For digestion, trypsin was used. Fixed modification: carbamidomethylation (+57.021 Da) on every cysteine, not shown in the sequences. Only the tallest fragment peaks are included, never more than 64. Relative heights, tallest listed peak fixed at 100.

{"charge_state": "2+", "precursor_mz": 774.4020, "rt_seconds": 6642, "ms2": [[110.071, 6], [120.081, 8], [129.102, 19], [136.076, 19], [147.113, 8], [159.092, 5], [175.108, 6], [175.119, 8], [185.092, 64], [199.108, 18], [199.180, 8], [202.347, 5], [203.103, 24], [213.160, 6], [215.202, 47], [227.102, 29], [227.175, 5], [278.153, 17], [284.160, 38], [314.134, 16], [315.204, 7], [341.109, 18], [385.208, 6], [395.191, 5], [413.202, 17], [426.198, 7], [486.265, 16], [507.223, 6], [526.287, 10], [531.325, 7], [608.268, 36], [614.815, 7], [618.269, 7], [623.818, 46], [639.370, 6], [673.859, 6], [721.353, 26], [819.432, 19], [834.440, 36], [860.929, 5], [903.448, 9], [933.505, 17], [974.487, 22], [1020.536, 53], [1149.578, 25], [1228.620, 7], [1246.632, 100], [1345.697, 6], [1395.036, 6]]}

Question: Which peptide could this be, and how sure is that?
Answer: TTVPESVLITNDMK
Match confidence: 99%
Other possibilities: none in contention

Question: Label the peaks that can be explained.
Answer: y11 at 1246.632 | b2-18 at 185.092 | y9 at 1020.536 | y11^2 at 623.818 | b3-18 at 284.160 | y5 at 608.268 | y7 at 834.440 | internal PE at 227.102 | y6 at 721.353 | y10 at 1149.578 | b2 at 203.103 | y1-18 at 129.102 | internal PE-28 at 199.108 | y2 at 278.153 | internal VPES at 413.202 | y8 at 933.505 | internal PES at 314.134 | internal PESVL at 526.287 | y1 at 147.113 | internal LI-28 at 199.180 | y11-18^2 at 614.815 | y11-18 at 1228.620 | y12 at 1345.697 | internal VL at 213.160 | y4 at 507.223 | internal PESVLI at 639.370 | a2 at 175.108 | internal LI at 227.175

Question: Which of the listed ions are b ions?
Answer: b2.

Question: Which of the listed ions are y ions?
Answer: y1, y2, y4, y5, y6, y7, y8, y9, y10, y11 and y12.

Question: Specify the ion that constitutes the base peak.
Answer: That peak, m/z 1246.632, is y11: the last 11 residues (PESVLITNDMK), charge 1+.

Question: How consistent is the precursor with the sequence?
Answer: The mass error is -1.2 ppm, as the calculated m/z is 774.4029.